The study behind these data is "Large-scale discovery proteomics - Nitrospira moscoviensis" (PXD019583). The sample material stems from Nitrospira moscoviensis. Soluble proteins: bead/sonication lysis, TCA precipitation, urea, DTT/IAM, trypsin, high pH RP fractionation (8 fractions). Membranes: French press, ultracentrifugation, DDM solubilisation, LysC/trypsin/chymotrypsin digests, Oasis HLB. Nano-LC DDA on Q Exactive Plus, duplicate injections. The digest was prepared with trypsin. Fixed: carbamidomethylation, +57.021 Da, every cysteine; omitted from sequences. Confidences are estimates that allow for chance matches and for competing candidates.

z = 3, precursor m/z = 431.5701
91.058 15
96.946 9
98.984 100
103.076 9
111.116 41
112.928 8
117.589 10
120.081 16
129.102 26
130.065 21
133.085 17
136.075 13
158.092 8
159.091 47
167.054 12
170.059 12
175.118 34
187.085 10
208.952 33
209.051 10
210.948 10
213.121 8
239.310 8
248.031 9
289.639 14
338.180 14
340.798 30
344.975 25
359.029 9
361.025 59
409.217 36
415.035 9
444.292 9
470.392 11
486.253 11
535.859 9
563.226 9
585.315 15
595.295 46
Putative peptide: KIEDVLWAYR
Chance of being right: 99%
Calculated monoisotopic mass: 1291.6925 Da; Share of listed intensity explained: 30%; Bond coverage: 6 of 9; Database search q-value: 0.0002; Protein's organism: Nitrospira moscoviensis; Order taken from the database: K1-D4
Annotated peaks: 159.091: imm W, 595.295: y4, 409.217: y3, 175.118: y1, 585.315: b5, 338.180: y2, 289.639: y4-NH3 2+, 136.075: imm Y, 486.253: b4, 158.092: y1-NH3